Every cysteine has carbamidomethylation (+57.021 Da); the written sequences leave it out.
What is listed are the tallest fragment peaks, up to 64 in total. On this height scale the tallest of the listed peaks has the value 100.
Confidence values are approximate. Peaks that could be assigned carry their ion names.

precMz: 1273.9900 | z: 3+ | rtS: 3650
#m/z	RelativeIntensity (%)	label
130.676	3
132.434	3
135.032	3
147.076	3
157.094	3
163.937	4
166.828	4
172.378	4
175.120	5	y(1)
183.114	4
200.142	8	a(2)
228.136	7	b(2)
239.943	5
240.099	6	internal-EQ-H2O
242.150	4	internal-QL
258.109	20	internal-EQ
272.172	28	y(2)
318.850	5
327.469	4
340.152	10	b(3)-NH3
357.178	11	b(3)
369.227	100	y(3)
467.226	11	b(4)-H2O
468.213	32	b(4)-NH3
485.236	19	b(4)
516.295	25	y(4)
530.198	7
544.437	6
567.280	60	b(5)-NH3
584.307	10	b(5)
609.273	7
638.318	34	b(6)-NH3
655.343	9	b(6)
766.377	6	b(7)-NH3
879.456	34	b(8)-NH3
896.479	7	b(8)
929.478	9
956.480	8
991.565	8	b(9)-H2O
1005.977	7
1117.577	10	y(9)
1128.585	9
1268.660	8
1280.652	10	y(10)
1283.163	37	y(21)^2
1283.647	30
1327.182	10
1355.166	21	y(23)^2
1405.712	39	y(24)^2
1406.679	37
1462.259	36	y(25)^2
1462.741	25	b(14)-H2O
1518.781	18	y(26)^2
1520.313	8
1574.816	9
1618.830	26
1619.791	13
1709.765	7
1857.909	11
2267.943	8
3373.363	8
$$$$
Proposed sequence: QVEQVAQLLTGSPELQLQFSNDIYSTYHLFPPR as its M+1 isotope
How sure: highly likely
Chemical formula: C174H264N44O53
Theoretical neutral mass: 3817.9315 Da
Intensity explained: 70%
Bonds covered: 16 of 32
From protein: m7GpppX diphosphatase (DCPS, Q96C86)
Position in protein: 90-122
Organism: Homo sapiens
Observed mass: 3818.948 Da (M+1 peak)
Order taken from the database: Q1-V2, G11-S12, P13-I23, S25-L29

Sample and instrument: The biological source of the sample is Homo sapiens. Frag. method: HCD.